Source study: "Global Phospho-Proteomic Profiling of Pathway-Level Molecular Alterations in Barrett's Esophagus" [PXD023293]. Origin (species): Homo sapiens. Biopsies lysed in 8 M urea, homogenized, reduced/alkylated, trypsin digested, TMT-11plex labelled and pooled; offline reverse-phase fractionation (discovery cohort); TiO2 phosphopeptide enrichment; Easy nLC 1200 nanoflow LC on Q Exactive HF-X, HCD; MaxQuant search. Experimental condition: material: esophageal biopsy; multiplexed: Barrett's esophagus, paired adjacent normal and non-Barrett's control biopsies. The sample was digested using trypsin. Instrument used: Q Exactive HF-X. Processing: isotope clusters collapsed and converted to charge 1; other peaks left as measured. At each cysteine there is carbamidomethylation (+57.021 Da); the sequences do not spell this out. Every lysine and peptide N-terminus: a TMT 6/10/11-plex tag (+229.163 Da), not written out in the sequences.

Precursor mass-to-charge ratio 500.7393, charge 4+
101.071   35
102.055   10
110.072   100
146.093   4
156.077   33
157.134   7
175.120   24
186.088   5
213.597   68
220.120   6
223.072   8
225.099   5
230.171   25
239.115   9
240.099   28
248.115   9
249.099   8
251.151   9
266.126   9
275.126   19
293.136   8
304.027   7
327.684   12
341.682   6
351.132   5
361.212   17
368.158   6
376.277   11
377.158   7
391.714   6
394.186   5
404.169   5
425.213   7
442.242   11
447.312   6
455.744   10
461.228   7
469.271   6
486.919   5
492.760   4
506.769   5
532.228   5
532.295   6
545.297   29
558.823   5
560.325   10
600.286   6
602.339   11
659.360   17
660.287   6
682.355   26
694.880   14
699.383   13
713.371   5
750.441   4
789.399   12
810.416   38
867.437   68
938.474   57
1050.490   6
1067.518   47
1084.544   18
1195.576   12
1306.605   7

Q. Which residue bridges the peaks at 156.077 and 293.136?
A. The residue matching the gap of 137.059 is histidine (H), residue mass 137.059.

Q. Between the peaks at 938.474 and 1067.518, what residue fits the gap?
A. gap=129.044; residue=glutamate (E); residue mass=129.043

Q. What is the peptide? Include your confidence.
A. MPSHQGAEQQQQQHH (prob. 99%)

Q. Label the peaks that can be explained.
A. 156.077 = y1 | 293.136 = y2 | 361.212 = b1 | 545.297 = b3 | 682.355 = b4 | 341.682 = b4^2 | 810.416 = b5 | 867.437 = b6 | 938.474 = b7 | 1067.518 = b8 | 1195.576 = b9 | 275.126 = y2-H2O | 404.169 = y3-NH3 | 532.228 = y4-NH3 | 660.287 = y5-NH3 | 425.213 = b6-H2O^2 | 461.228 = b7-NH3^2 | 1050.490 = b8-NH3 | 1306.605 = b10-NH3 | 186.088 = internal-QG | 225.099 = internal-SH | 266.126 = internal-HQ | 394.186 = internal-QQH | 101.071 = Imm-Q | 102.055 = Imm-E | 110.072 = Imm-H | 230.171 = intact tag

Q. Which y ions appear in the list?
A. y1 and y2.

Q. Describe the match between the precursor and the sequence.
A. The mass error is 0.0 ppm, as the calculated m/z is 500.7393.

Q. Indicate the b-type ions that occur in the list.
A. b1, b3, b4, b5, b6, b7, b8 and b9.

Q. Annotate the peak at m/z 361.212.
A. m/z 361.212: b1, the first residue (M), charge 1+.